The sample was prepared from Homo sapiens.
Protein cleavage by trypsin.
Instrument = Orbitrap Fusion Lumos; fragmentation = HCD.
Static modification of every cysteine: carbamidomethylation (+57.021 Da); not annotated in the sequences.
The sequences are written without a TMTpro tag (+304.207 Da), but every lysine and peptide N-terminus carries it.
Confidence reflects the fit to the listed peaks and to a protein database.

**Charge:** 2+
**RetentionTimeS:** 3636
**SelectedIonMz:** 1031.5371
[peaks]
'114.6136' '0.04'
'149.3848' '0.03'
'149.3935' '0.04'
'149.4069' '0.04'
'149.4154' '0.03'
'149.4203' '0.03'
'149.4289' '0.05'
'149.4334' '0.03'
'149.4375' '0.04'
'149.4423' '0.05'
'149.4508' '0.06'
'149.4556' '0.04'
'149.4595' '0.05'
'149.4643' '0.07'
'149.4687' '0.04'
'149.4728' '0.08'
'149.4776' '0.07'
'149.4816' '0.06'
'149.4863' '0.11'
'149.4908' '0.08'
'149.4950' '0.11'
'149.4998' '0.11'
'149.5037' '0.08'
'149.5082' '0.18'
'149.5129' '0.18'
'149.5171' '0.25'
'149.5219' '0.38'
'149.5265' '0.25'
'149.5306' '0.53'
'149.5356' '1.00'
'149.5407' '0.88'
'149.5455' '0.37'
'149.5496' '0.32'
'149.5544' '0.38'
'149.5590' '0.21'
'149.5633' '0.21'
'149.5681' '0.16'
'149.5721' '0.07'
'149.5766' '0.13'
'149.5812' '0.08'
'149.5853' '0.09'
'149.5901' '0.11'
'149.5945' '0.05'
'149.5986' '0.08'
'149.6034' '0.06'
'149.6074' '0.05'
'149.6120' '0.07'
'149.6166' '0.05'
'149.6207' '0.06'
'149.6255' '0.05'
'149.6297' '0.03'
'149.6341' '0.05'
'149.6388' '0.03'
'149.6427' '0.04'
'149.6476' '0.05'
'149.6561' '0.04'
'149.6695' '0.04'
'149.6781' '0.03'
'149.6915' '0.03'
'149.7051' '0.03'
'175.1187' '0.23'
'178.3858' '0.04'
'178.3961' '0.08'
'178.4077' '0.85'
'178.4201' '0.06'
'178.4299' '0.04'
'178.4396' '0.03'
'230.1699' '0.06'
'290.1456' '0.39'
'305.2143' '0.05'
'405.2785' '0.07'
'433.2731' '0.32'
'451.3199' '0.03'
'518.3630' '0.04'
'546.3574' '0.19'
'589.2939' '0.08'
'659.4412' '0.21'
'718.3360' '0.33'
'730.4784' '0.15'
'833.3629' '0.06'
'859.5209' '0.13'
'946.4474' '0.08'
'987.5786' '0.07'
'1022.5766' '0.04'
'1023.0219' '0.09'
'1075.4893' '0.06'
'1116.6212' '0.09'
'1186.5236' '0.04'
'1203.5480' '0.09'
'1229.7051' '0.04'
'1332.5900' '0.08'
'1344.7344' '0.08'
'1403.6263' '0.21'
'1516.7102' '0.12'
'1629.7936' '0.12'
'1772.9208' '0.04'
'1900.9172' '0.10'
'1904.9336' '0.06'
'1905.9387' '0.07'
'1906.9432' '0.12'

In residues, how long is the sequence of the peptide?
The peptide is 15 residues long.

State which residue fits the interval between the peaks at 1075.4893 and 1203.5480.
The difference is 128.0587, which corresponds to glutamine (Q), residue mass 128.0586.

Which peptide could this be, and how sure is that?
QLLAEQELDELADDR
Confidence: 0.99

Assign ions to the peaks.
{"y2": 290.1456, "y6": 718.3360, "b1": 433.2731, "y1": 175.1187, "y12": 1403.6263, "b3": 659.4412, "b2": 546.3574, "b4": 730.4784, "b5": 859.5209, "y13": 1516.7102, "y14": 1629.7936, "y10": 1203.5480, "b7": 1116.6212, "precursor-NH3^2": 1023.0219, "y5": 589.2939, "b9": 1344.7344, "y8": 946.4474, "y11": 1332.5900, "b6": 987.5786, "a1": 405.2785, "y9": 1075.4893, "y7": 833.3629, "whole tag": 305.2143, "y10-NH3": 1186.5236, "b8": 1229.7051, "b13": 1772.9208, "a2": 518.3630}

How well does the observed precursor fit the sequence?
The calculated m/z comes out at 1031.5348, for an error of +2.2 ppm.

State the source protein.
Isoform C of Syntaxin-16 (STX16, O14662-3), residues 22 to 36.

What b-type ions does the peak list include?
b1, b2, b3, b4, b5, b6, b7, b8, b9 and b13.